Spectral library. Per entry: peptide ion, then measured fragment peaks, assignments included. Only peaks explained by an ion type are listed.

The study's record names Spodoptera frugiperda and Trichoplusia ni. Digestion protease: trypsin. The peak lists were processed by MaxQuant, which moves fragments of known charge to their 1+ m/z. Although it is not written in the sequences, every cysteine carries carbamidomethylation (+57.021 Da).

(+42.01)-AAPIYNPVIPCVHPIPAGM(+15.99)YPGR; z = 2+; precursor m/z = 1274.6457
peak_mz: 136.076; h: 22; assignment: imm Y
peak_mz: 175.119; h: 40; assignment: y1+
peak_mz: 254.146; h: 39; assignment: a3+
peak_mz: 282.145; h: 461; assignment: b3+
peak_mz: 310.213; h: 33; assignment: int. PVI
peak_mz: 311.171; h: 113; assignment: int. NPV
peak_mz: 329.193; h: 62; assignment: y3+
peak_mz: 357.159; h: 46; assignment: int. PCV
peak_mz: 367.234; h: 169; assignment: a4+
peak_mz: 374.208; h: 139; assignment: int. PIY
peak_mz: 375.167; h: 26; assignment: int. YNP
peak_mz: 395.229; h: 468; assignment: b4+
peak_mz: 424.253; h: 41; assignment: int. NPVI
peak_mz: 474.234; h: 57; assignment: int. YNPV
peak_mz: 488.250; h: 432; assignment: int. PIYN
peak_mz: 492.257; h: 24; assignment: y4+
peak_mz: 494.219; h: 82; assignment: int. PCVH
peak_mz: 558.290; h: 256; assignment: b5+
peak_mz: 585.305; h: 25; assignment: int. PIYNP
peak_mz: 672.335; h: 68; assignment: b6+
peak_mz: 704.352; h: 62; assignment: int. PCVHPI
peak_mz: 769.388; h: 28; assignment: b7+
peak_mz: 800.405; h: 209; assignment: y8-CH4SO+
peak_mz: 851.429; h: 62; assignment: b8-NH3+
peak_mz: 864.402; h: 161; assignment: y8+
peak_mz: 1010.541; h: 317; assignment: y10-CH4SO+
peak_mz: 1074.538; h: 237; assignment: y10+
peak_mz: 1147.605; h: 116; assignment: y11-CH4SO+
peak_mz: 1211.596; h: 90; assignment: y11+
peak_mz: 1503.752; h: 1000; assignment: y14-CH4SO+
peak_mz: 1567.751; h: 529; assignment: y14+
peak_mz: 1616.841; h: 52; assignment: y15-CH4SO+
peak_mz: 1680.839; h: 71; assignment: y15+
peak_mz: 1812.954; h: 297; assignment: y17-CH4SO+
peak_mz: 1876.955; h: 53; assignment: y17+
peak_mz: 1927.003; h: 67; assignment: y18-CH4SO+
Estimated probability: 98%

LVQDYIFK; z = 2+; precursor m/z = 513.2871
peak_mz: 120.081; h: 427; assignment: imm F
peak_mz: 129.102; h: 237; assignment: y1-H2O+
peak_mz: 130.086; h: 113; assignment: y1-NH3+
peak_mz: 136.076; h: 227; assignment: imm Y
peak_mz: 147.113; h: 203; assignment: y1+
peak_mz: 185.165; h: 1000; assignment: a2+
peak_mz: 213.159; h: 189; assignment: b2+
peak_mz: 276.170; h: 61; assignment: y2-H2O+
peak_mz: 277.153; h: 54; assignment: y2-NH3+
peak_mz: 294.181; h: 408; assignment: y2+
peak_mz: 341.217; h: 46; assignment: b3+
peak_mz: 343.160; h: 49; assignment: int. VQD
peak_mz: 392.180; h: 63; assignment: int. DYI
peak_mz: 407.155; h: 357; assignment: int. QDY
peak_mz: 407.266; h: 96; assignment: y3+
peak_mz: 520.239; h: 65; assignment: int. QDYI
peak_mz: 570.329; h: 107; assignment: y4+
peak_mz: 685.353; h: 62; assignment: y5+
peak_mz: 795.401; h: 82; assignment: y6-H2O+
peak_mz: 796.388; h: 157; assignment: y6-NH3+
peak_mz: 813.407; h: 149; assignment: y6+
peak_mz: 912.483; h: 54; assignment: y7+
Estimated probability: 99%